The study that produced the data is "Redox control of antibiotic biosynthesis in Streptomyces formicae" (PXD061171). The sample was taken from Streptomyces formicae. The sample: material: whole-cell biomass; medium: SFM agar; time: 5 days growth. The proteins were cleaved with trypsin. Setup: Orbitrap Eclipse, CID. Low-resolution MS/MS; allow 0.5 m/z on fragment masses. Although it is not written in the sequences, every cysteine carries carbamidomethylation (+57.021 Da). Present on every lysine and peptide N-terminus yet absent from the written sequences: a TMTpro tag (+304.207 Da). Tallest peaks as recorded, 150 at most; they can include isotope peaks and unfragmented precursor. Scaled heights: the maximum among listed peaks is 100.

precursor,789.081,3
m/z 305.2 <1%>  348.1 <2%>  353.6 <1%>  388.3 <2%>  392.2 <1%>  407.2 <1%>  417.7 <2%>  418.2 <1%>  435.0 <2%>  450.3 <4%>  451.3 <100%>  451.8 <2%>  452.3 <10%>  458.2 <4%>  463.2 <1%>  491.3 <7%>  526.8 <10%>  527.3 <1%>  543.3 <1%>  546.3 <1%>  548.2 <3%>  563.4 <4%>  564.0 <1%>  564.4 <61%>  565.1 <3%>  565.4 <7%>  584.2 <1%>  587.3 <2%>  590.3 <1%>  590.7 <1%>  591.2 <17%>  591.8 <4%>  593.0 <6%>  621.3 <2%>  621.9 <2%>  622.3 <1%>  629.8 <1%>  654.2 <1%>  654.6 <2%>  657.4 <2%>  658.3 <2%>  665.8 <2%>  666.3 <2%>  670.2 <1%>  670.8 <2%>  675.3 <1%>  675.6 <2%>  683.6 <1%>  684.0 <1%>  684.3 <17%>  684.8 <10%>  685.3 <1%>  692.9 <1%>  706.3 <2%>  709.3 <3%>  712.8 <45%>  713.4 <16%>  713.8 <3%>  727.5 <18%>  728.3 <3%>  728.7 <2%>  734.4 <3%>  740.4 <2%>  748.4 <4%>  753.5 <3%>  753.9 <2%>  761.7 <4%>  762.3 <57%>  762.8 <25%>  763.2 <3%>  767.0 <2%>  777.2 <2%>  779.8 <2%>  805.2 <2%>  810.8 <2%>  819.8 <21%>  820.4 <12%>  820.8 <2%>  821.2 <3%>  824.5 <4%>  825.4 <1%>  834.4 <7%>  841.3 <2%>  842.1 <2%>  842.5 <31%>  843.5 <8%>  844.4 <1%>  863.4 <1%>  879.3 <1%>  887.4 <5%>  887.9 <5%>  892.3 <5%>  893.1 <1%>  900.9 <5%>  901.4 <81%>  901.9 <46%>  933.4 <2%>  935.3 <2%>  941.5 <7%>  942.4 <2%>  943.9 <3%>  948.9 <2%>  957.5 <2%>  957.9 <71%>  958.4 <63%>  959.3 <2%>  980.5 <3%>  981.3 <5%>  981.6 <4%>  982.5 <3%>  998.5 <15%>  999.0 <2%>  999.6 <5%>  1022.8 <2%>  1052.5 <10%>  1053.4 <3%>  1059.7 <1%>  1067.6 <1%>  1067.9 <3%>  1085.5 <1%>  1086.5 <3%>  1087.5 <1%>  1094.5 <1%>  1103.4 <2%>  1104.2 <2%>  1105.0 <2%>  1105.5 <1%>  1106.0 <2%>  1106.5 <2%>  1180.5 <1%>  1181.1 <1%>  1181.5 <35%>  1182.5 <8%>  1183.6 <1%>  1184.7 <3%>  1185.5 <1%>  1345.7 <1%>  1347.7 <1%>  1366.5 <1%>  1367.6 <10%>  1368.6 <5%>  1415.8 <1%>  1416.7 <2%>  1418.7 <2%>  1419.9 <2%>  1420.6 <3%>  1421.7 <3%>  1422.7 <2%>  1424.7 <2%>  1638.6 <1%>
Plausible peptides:
  SDAQQFAEWGVDYLK, 99%
Modifications: only the fixed ones
Molecular formula: C96[13C]14H163N21[15N]4O32
Explained intensity: 61%
Bond coverage: 10 of 14
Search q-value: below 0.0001
Neutral mass: 2364.221 Da
Assignments: 451.3 y1, 526.8 b7^2, 564.4 y2, 591.2 b8^2, 593.0 y7^2, 684.8 b9^2, 706.3 b4, 712.8 b10^2, 727.5 y3, 728.3 y3+i, 753.5 b11-H2O^2, 762.3 b11^2, 819.8 b12^2, 824.5 y4-H2O, 825.4 y4-H2O+i, 834.4 b5, 842.5 y4, 843.5 y4+i, 892.3 b13-H2O^2, 901.4 b13^2, 941.5 y5, 942.4 y5+i, 957.9 b14^2, 980.5 y6-H2O, 998.5 y6, 1052.5 b7, 1053.4 b7+i, 1181.5 b8, 1182.5 b8+i, 1184.7 y7, 1185.5 y7+i, 1367.6 b9, 1368.6 b9+i, 1424.7 b10